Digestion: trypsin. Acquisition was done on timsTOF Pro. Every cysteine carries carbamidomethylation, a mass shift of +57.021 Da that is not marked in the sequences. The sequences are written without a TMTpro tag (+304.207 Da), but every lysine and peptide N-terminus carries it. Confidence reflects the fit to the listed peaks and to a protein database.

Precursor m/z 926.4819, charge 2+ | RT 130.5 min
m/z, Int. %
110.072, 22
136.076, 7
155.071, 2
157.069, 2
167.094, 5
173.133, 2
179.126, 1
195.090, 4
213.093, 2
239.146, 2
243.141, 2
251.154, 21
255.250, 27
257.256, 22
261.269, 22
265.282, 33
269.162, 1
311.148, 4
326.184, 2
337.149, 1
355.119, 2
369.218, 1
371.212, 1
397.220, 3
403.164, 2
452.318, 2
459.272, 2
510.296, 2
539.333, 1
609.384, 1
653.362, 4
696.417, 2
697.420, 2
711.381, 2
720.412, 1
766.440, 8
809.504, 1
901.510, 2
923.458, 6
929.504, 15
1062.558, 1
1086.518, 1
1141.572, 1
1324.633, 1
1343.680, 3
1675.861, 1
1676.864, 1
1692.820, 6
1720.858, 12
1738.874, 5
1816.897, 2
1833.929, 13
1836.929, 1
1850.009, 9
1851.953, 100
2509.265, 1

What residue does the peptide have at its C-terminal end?
Residue: leucine or isoleucine (L/I).

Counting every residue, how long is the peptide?
14 residues long.

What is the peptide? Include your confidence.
{"FSNLYPDNSLAGHL": "99%"}

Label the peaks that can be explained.
Imm-H at 110.072, Imm-Y at 136.076, y2 at 269.162, y3 at 326.184, y4 at 397.220, y5 at 510.296, b3 at 653.362, y7 at 711.381, b4 at 766.440, a5 at 901.510, y9 at 923.458, b5 at 929.504, y10 at 1086.518, b7 at 1141.572, b9-H2O at 1324.633, b13 at 1720.858, precursor at 1851.953